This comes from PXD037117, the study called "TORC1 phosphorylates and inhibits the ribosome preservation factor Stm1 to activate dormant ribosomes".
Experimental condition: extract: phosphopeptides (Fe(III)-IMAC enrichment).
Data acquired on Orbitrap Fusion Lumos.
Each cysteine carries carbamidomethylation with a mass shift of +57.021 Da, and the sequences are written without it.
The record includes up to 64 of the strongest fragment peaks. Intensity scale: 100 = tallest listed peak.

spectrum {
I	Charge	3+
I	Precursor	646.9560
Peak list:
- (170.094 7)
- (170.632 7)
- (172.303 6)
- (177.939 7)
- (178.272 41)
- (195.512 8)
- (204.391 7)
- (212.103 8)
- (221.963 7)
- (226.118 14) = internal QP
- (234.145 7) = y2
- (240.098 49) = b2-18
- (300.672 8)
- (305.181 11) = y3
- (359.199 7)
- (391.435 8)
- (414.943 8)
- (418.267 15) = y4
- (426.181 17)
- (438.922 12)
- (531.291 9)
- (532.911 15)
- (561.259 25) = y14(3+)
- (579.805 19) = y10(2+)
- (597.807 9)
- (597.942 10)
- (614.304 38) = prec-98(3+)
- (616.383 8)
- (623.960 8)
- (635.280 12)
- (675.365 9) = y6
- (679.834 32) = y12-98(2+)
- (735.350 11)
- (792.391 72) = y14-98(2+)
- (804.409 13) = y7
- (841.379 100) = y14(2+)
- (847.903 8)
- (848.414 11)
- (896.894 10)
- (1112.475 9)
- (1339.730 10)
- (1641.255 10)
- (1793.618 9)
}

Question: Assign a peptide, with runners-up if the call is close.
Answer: (+42.01)-SQPQMS(+79.97)PEKEQELASK, probability 99%